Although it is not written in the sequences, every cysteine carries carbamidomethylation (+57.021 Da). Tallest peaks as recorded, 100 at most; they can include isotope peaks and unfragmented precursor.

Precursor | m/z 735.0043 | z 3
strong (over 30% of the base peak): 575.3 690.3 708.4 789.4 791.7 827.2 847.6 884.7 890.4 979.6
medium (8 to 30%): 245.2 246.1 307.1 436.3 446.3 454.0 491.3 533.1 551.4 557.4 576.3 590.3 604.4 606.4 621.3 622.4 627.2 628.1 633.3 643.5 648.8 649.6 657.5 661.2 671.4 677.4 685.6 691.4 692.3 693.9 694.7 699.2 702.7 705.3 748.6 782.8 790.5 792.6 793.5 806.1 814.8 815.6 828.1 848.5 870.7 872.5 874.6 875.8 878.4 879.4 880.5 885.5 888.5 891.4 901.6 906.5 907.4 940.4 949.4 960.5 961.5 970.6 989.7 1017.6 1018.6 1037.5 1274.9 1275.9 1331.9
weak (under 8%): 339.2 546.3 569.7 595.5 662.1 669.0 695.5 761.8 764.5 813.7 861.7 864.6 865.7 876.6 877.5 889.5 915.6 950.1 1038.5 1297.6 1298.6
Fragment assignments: y2 (246.1), y4 (446.3), y5 (575.3), y6 (690.3), y7 (789.4), y8 (890.4), y9 (1037.5), y11 (1297.6), y11(2+) (649.6), y13(2+) (791.7), y14(2+) (827.2), y15(2+) (884.7), b2 (307.1), b5 (622.4), b7 (906.5), b7(2+) (454.0), b10(2+) (657.5), b13(2+) (814.8), b14(2+) (879.4), b16(2+) (979.6), a7 (878.4), y5 isotope (576.3), y6 isotope (691.4), y7 isotope (790.5), y8 isotope (891.4), b7 isotope (907.4), y9 isotope (1038.5)
Proposed sequence: (fo)-YDEDAKRPYFTVDEAEAR 0.85
Molecular formula: C96H139N25O35 | Calculated monoisotopic mass: 2201.9865 Da | Matched intensity: 46% | Bond coverage: 12 of 17 | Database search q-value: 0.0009 | Residues the ladder does not order: Y1-D2, K6-R7, P8-Y9, A15-E16, A17-R18

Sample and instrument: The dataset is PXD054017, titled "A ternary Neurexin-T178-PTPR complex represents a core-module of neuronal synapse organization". Species in the dataset: Mus musculus and Rattus norvegicus. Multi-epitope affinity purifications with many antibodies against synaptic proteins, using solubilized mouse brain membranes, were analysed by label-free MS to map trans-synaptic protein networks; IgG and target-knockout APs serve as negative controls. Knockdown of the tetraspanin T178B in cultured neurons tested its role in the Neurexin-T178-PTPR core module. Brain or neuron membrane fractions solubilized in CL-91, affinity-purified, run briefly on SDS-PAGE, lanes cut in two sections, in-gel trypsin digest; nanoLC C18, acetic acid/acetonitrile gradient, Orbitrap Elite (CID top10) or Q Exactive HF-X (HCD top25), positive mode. Sample conditions: material: brain membrane fraction; treatment: affinity purification with anti-NRX1-3; method: Orbitrap Elite, CID top10. The proteins had been digested by trypsin. Ion dissociation was performed by CID. Fragment masses are of low resolution, good to about 0.5 m/z.